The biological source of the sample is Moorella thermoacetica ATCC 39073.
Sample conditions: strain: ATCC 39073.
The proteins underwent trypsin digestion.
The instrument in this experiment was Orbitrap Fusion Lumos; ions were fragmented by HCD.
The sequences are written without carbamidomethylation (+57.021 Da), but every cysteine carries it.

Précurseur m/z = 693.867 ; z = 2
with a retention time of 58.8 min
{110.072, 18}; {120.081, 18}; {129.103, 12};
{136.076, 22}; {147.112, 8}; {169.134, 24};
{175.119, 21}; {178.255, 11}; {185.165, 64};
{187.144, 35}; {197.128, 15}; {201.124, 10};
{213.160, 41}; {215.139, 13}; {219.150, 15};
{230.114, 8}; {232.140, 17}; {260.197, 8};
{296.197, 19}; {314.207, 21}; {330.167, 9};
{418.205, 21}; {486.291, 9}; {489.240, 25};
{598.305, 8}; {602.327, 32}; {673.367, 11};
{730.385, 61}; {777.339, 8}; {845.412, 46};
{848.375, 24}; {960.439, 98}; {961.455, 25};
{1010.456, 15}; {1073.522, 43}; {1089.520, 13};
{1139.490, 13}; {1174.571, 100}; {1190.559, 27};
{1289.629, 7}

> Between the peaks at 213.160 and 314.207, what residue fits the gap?
The match is threonine (T): gap 101.047, residue mass 101.048.

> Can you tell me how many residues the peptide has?
It contains 14 residues.

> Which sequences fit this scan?
LVTLDDGALAGEGR
Confidence: 0.99

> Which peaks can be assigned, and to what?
{"y12": 1174.571, "y10": 960.439, "a2": 185.165, "y8": 730.385, "y9": 845.412, "y11": 1073.522, "b2": 213.160, "int. TL-CO": 187.144, "y6": 602.327, "y5": 489.240, "y4": 418.205, "b3": 314.207, "y1": 175.119, "b3-H2O": 296.197, "y2": 232.140, "int. TL-H2O": 197.128, "int. TL": 215.139, "y7": 673.367, "int. VT": 201.124, "int. TLD": 330.167}